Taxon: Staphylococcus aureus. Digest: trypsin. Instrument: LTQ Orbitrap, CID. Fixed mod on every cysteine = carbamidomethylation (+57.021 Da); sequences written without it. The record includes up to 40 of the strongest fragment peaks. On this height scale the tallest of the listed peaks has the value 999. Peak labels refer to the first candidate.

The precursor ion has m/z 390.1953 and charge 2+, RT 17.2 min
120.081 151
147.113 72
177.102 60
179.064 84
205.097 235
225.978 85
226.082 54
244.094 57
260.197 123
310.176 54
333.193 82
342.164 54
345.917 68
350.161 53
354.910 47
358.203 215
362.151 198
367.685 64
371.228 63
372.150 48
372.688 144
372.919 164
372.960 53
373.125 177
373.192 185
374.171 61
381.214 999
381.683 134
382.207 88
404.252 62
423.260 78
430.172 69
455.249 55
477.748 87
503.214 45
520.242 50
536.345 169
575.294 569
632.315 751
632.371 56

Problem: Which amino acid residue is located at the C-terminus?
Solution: K (lysine).

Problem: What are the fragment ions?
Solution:
- y1 +K, 147.113
- y2 +W, 333.193
- y5 +GNA, 575.294
- y6 +G, 632.315
- b2 +FG, 205.097
- b5-NH3, 430.172
- a2, 177.102
- p-NH3(2+), 381.683
- F immonium, 120.081

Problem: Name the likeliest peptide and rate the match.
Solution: FGGNAWK 90%

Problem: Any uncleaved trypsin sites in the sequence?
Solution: The peptide contains none.